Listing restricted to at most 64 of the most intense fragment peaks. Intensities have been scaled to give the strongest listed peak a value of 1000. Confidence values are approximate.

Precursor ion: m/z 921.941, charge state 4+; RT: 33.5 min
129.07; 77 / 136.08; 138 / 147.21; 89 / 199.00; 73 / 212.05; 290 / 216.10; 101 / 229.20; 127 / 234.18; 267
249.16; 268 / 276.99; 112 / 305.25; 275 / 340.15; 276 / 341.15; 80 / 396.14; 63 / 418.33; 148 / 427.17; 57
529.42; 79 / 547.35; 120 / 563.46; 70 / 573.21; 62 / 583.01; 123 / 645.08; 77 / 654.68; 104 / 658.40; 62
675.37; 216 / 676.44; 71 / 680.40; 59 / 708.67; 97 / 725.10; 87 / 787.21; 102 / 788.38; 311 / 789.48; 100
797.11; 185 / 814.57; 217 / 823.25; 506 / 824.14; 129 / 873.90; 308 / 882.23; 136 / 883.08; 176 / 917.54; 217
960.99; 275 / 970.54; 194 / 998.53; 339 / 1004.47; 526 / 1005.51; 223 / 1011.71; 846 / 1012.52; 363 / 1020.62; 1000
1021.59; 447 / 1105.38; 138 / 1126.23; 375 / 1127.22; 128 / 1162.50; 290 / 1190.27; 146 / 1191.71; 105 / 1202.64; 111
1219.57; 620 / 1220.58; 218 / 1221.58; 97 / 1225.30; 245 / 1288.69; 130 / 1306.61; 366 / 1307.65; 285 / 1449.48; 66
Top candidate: LYPQAQHSHYPHYSASATPNQSGGTSEIQELASK, 99%
Modified residues: none
Elemental formula: C160H238N46O55
Theoretical neutral mass: 3683.7241 Da
Share of listed intensity explained: 62%
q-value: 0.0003
Protein match: Purine-rich element-binding protein gamma (Purg, Q8R4E6)
Peak identities: 1020.62 b18^2; 1011.71 b18-18^2; 1219.57 y12; 1004.47 y9; 1126.23 b20^2; 1306.61 y13; 788.38 y7; 873.90 y17^2; 1162.50 y11; 1307.65 y13 M+1; 305.25 y3; 249.16 a2; 234.18 y2; 1005.51 y9 M+1; 1220.58 y12 M+1; 917.54 y8; 675.37 y6; 418.33 y4; 1190.27 b21^2; 136.08 Y immonium; 1105.38 y10; 1288.69 y13-18; 547.35 y5; 276.99 b2; 1202.64 y12-17; 216.10 y2-18; 789.48 y7 M+1; 147.21 y1; 529.42 y5-18; 129.07 y1-18; 676.44 y6 M+1; 1449.48 b27^2; 573.21 b5; 658.40 y6-17

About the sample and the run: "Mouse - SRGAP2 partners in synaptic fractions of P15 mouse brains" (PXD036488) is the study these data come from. The specimen is from Mus musculus. Conditions of this sample: strain: Swiss; material: brain synaptic membrane fraction; time: postnatal day 15; extract: co-immunoprecipitation, on-bead tryptic digest. Peptides were generated by digestion with trypsin. The spectra come from Orbitrap Fusion, and fragmentation was by HCD. MS2 resolution: low (0.5 m/z tolerance).